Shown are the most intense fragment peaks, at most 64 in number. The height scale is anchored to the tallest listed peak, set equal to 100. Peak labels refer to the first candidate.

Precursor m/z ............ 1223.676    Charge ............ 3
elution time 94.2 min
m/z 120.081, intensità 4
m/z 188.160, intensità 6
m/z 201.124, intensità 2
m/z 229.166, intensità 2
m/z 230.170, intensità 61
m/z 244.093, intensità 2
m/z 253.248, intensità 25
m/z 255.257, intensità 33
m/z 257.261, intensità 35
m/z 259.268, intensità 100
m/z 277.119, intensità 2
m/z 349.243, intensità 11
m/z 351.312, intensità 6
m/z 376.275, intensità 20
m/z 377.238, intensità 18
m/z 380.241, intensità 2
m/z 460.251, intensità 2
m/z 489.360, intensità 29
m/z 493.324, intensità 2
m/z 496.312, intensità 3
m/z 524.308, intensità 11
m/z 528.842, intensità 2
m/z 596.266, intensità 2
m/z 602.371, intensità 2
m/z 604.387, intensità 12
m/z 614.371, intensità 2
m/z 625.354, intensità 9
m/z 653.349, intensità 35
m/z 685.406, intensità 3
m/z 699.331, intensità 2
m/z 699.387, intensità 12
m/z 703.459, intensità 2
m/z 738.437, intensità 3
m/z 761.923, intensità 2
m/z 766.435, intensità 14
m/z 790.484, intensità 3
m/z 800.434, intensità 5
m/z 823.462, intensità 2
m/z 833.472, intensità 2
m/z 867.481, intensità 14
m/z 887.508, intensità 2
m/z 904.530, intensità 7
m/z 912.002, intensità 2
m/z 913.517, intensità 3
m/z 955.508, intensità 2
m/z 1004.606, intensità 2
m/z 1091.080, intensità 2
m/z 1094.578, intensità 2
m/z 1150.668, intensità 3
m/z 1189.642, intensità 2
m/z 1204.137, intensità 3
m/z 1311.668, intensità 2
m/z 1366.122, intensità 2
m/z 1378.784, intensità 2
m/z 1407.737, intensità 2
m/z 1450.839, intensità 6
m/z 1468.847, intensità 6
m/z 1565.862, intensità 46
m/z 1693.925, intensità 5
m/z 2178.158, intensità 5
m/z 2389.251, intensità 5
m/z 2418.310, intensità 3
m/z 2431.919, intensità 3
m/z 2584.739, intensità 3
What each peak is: [(376.28, "y1 +K[TMT6plex]"), (489.36, "y2 +L"), (604.39, "y3 +D"), (703.46, "y4 +V"), (790.48, "y5 +S"), (904.53, "y6 +N"), (1150.67, "y8 +FV"), (1378.78, "y10 +DL"), (377.24, "b1 +[TMT6plex]-F"), (524.31, "b2 +F"), (653.35, "b3 +E"), (766.44, "b4 +L"), (867.48, "b5 +T"), (1450.84, "b8 +PEK[TMT6plex]"), (1565.86, "b9 +N[Deamidated]"), (1693.93, "b10 +Q"), (2178.16, "b14"), (887.51, "y6-NH3"), (2389.25, "b16-NH3"), (349.24, "a1"), (496.31, "a2"), (625.35, "a3"), (738.44, "a4"), (244.09, "internal N[Deamidated]Q"), (277.12, "internal FE"), (685.41, "internal TPEK[TMT6plex]"), (699.39, "internal PEK[TMT6plex]N[Deamidated]"), (955.51, "internal PEK[TMT6plex]N[Deamidated]QQ"), (120.08, "immonium F"), (230.17, "whole tag")]
First choice: [TMT6plex]-FFELTPEK[TMT6plex]N[Deamidated]QQLQDLDLFVNSVDLK[TMT6plex] (0.45) or [TMT6plex]-FFEITPEK[TMT6plex]N[Deamidated]QQLQDLDIFVNSVDIK[TMT6plex] (0.45)
These differ only by I and L, which have the same mass.
Neutral mass: 3668.006 Da

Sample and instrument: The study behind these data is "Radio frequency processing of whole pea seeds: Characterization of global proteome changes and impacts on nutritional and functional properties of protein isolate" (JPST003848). The origin of the sample is Lathyrus oleraceus subsp. oleraceus. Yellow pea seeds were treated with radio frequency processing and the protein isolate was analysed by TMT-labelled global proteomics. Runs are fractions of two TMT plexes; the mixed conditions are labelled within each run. The sample: material: seed protein isolate. For digestion, trypsin was used. For these measurements the instrument was Q Exactive.